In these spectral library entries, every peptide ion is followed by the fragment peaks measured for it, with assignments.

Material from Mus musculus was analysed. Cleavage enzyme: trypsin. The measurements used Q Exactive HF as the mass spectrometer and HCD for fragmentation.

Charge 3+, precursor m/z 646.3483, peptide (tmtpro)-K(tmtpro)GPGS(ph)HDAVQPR
136.062	7
158.092	8 "y1-NH3+"
175.119	16 "y1+"
209.067	7
212.140	6
230.170	19
232.177	5
233.181	7
248.194	11
255.145	18 "y2-NH3+"
272.172	24 "y2+"
272.887	14
301.555	11
301.566	33
305.214	15 "intact tag"
322.241	8
322.840	10
323.225	13
336.907	6
348.257	23
352.853	25
355.265	7
369.262	9 "b1++"
370.864	11
372.865	5
376.252	4
378.846	7
388.288	9
397.772	8 "b2++"
400.231	4 "y3+"
410.162	5
412.809	7
423.911	7
440.777	7
451.321	7
472.793	20
490.804	24
499.298	4 "y4+"
509.321	11 "b5-H3PO4++"
570.337	100 "y5+"
577.381	6
582.401	6
613.689	9 "precursor-H3PO4+++"
619.692	5
635.362	9 "b7-H3PO4++"
644.369	5
685.364	11 "y6+"
723.354	11
822.422	9 "y7+"
831.450	5
839.962	15
842.469	12
848.963	5
850.468	7
891.443	4 "y8-H3PO4+"
1045.517	12 "y10-H3PO4+"
1102.539	19 "y11-H3PO4+"
1120.551	6
1511.775	4
1518.772	9
1524.792	6
1527.808	5
1528.810	9
1536.778	5
Assignment confidence: very high, 99%